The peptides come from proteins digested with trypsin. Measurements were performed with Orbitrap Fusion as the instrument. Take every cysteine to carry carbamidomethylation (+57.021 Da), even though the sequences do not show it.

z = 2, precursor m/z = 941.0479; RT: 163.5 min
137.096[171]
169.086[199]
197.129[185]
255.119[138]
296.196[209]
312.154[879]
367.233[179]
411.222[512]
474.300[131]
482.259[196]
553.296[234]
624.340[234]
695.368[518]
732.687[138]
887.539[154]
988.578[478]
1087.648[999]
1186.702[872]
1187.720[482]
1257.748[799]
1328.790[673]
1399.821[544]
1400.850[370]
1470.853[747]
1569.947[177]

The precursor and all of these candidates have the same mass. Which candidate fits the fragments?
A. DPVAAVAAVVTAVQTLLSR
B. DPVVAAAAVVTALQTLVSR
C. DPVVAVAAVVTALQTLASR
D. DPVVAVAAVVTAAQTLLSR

Selected: B, DPVVAAAAVVTALQTLVSR. Matched b and y ions: 11 for A, 16 for B, 6 for C and 6 for D.

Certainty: 0.99
Marked peaks: 474.300 = y4, 887.539 = y8, 988.578 = y9, 1087.648 = y10, 1186.702 = y11, 1257.748 = y12, 1328.790 = y13, 1399.821 = y14, 1470.853 = y15, 1569.947 = y16, 312.154 = b3, 411.222 = b4, 482.259 = b5, 553.296 = b6, 624.340 = b7, 695.368 = b8, 197.129 = int. PV, 296.196 = int. PVV, 367.233 = int. PVVA